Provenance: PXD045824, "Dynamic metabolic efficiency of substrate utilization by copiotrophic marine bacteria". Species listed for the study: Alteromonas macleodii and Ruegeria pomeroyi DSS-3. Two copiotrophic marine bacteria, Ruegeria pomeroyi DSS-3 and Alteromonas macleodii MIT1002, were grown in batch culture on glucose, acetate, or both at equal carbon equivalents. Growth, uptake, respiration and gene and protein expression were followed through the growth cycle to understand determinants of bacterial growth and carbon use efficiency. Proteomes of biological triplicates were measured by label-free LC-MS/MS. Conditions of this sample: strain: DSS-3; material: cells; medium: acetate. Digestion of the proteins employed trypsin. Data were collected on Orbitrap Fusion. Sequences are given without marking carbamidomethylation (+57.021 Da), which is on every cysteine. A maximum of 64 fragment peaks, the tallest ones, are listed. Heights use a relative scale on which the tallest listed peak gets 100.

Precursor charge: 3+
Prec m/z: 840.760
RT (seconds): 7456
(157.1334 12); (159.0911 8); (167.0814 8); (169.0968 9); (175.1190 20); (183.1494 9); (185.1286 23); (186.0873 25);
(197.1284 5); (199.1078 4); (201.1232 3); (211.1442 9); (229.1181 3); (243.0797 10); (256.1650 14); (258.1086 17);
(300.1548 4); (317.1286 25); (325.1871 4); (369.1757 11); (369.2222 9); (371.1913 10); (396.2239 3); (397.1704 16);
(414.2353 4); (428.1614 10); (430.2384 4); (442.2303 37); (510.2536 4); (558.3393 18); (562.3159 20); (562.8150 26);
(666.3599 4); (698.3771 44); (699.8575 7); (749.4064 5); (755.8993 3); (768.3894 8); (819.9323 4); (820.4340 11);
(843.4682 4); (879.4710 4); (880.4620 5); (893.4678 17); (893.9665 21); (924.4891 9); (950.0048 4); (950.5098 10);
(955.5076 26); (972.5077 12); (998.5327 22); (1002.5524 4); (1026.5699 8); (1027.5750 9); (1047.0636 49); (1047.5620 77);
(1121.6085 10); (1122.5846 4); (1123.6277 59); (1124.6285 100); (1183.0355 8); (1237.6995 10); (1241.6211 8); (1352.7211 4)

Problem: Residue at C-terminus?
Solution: Arginine [R].

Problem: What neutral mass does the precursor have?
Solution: 2519.258 Da, found by subtracting 1.00728 from the m/z and multiplying the difference by 3.

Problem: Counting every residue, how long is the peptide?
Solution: Length: 24 residues.

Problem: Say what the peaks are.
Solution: 175.1190 = y1 +R, 558.3393 = y6, 843.4682 = y9 +GLD, 972.5077 = y10 +E, 1241.6211 = y13 +PGD, 755.8993 = y15(2+) +LR, 819.9323 = y16(2+) +Q, 893.4678 = y17(2+) +F, 950.0048 = y18(2+) +L, 998.5327 = y19(2+) +P, 1047.0636 = y20(2+) +P, 243.0797 = b2 +[Gln->pyro-Glu]-QM, 428.1614 = b4 +GQ, 893.9665 = y17(2+) M+1, 1047.5620 = y20(2+) M+1

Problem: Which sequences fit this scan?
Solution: [Gln->pyro-Glu]-QMGQPPLFQLRPGDEGLDAALAGR
Conf.: high
Probable second peptide in the scan: AIAADIPPEINWVIR (2+), giving 185.1286 = b2, 256.1650 = b3, 442.2303 = b5, 1026.5699 = y8, 1123.6277 = y9